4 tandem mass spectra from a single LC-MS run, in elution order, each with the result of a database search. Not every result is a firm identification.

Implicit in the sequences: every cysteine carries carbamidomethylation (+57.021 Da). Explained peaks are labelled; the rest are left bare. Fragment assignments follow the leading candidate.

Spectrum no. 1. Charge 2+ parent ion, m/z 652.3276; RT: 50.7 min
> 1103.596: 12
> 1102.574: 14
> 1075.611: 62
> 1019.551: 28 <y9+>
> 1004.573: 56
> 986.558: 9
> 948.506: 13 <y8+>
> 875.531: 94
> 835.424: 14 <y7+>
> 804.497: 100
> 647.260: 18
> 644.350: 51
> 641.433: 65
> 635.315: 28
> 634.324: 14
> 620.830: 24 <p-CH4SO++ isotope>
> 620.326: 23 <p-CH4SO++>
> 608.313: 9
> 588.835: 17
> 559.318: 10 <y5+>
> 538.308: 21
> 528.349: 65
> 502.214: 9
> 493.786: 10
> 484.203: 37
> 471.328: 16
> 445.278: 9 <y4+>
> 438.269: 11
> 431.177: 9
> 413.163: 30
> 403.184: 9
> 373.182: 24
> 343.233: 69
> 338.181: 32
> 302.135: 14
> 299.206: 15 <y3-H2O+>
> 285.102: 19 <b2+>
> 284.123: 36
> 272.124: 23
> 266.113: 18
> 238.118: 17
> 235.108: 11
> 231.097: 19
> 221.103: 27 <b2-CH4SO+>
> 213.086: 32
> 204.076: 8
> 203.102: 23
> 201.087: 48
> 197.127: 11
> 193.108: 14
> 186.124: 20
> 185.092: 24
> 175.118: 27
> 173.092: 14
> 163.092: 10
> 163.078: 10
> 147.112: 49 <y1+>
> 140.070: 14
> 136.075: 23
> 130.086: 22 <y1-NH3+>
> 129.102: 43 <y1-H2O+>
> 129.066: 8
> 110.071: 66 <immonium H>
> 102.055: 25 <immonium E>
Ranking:
1. HM[Oxidation]AIFENQGLK [high]
Chemical formula: C57H90N16O17S
Monoisotopic mass: 1302.6391 Da
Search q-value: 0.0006

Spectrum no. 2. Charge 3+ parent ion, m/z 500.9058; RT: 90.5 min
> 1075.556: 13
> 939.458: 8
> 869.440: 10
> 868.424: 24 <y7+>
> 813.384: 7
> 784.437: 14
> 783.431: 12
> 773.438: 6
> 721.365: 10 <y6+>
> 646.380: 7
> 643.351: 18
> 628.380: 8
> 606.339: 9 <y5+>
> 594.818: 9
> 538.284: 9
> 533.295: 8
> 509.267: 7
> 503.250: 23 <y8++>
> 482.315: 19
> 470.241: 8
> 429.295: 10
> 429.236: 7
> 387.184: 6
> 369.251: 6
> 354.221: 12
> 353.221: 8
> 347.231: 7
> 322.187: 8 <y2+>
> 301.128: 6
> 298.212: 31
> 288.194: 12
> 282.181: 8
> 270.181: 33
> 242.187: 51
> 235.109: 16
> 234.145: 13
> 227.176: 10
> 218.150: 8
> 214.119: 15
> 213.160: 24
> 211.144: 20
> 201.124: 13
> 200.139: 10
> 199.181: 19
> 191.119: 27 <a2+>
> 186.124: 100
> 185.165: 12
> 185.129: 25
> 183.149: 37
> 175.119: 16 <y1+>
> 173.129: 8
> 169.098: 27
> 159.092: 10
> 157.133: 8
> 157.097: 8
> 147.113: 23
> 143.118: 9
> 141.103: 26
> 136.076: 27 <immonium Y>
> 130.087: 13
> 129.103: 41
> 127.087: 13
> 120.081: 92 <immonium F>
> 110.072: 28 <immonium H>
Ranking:
1. AFNYHFDNGIFR [high]
Chemical formula: C71H93N19O18
Monoisotopic mass: 1499.6946 Da
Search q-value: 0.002

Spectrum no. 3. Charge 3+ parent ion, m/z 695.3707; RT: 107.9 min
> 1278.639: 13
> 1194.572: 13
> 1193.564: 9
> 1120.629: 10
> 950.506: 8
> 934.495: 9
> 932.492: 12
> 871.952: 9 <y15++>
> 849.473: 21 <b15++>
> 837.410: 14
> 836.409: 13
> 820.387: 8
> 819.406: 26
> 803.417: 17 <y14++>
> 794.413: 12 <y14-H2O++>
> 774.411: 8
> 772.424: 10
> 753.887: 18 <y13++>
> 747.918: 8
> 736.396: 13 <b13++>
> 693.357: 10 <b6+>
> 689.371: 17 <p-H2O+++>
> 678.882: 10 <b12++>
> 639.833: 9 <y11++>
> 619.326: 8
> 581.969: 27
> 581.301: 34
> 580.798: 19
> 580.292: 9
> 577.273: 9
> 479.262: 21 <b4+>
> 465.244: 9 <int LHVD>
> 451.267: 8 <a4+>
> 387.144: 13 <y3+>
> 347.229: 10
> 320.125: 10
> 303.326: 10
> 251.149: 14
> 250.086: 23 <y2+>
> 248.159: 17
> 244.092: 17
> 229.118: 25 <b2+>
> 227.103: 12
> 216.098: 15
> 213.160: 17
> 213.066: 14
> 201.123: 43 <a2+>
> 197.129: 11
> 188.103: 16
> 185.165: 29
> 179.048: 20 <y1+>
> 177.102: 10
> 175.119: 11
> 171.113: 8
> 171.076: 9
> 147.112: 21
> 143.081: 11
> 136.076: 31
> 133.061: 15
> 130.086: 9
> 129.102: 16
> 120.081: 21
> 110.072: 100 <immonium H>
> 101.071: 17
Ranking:
1. DILHVDIPVTRPDILHAC [very high]
Chemical formula: C92H150N26O27S
Monoisotopic mass: 2083.0884 Da
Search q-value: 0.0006

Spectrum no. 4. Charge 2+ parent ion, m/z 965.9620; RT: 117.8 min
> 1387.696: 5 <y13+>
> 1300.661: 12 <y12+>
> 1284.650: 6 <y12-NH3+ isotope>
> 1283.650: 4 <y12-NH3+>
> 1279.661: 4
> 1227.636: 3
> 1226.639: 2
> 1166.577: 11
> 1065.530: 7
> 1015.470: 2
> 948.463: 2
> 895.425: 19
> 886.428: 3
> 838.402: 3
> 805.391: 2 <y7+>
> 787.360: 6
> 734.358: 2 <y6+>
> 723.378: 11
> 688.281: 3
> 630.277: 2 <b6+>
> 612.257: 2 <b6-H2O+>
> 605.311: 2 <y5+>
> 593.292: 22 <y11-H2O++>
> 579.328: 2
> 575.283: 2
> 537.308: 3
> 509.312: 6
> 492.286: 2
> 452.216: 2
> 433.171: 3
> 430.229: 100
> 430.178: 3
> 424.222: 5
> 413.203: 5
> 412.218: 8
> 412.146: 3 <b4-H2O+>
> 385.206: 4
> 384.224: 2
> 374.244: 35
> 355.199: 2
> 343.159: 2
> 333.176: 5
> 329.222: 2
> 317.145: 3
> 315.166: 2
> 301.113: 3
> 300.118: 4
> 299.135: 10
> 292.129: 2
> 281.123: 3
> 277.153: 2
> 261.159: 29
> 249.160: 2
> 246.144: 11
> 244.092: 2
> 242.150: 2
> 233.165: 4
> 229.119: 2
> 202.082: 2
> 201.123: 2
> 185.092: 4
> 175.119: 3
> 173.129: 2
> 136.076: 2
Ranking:
1. EGDQLSPGEVIAEIETDK as its M+1 isotope [moderate]

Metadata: Digestion was done with trypsin. Ion dissociation was performed by HCD.